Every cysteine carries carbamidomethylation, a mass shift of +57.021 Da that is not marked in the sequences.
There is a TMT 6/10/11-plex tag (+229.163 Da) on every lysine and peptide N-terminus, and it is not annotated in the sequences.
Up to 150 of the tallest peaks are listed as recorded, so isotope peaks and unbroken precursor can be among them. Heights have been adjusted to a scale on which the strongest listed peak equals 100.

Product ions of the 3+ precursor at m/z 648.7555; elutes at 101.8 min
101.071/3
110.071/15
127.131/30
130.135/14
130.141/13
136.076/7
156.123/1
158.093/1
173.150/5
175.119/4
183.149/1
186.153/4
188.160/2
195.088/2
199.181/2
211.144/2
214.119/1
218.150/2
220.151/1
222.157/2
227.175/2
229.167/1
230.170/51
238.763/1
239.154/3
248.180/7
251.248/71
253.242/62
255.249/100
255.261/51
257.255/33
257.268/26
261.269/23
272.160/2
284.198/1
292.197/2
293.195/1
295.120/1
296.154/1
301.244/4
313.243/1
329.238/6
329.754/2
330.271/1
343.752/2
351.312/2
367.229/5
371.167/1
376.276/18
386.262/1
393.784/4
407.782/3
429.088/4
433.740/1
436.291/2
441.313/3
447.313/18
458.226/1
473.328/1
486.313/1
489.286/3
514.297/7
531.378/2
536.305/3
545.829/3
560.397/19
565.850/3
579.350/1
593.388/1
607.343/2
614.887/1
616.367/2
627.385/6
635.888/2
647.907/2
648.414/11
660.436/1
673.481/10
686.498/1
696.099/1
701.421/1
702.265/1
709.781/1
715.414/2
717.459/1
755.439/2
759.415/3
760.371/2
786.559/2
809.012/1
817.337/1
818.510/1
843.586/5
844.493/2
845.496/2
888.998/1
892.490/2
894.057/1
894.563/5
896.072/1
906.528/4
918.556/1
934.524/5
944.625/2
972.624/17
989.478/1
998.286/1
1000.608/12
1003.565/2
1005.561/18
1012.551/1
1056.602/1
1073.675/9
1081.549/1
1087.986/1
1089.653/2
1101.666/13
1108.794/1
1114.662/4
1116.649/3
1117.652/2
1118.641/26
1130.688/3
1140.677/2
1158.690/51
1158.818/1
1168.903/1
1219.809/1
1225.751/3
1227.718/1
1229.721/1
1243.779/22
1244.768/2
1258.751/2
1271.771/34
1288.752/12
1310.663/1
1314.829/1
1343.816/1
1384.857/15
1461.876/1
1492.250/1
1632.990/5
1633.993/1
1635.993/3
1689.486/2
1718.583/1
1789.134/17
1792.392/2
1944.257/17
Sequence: VKQGETGLLLAK
Assignment confidence: confident
Modified residues: only the fixed ones
Formula: C80[13C]12H161N18[15N]3O23
Backbone bonds with an ion: 11 of 11
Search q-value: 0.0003
Protein: long-chain-fatty-acid--CoA ligase (A0A3Q2E6S1)
Position in protein: 428-439
Species: Cyprinodon variegatus
Matched peaks: 101.071 = Imm-Q; 127.131 = tag reporter; 130.135 = tag reporter; 130.141 = tag reporter; 230.170 = tag ion; 272.160 = internal-TGL; 284.198 = internal-GLL; 301.244 = a1; 329.238 = b1; 343.752 = b2++; 376.276 = y1; 393.784 = y5++; 407.782 = b3++; 436.291 = b4++; 447.313 = y2; 560.397 = y3; 565.850 = y9++; 627.385 = b8-H2O++; 673.481 = y4; 686.498 = b2; 786.559 = y5; 843.586 = y6; 944.625 = y7; 972.624 = prec++; 1000.608 = b5; 1073.675 = y8; 1101.666 = b6; 1130.688 = y9; 1140.677 = b7-H2O; 1158.690 = b7; 1243.779 = a8; 1258.751 = y10; 1271.771 = b8; 1384.857 = b9

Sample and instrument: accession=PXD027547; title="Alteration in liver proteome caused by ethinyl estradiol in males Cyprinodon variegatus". Taxon: Cyprinodon variegatus. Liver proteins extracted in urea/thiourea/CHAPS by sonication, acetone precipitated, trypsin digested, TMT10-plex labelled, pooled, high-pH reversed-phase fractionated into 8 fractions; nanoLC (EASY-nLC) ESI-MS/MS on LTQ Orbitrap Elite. Digest: trypsin. Note that the instrument was LTQ Orbitrap Elite.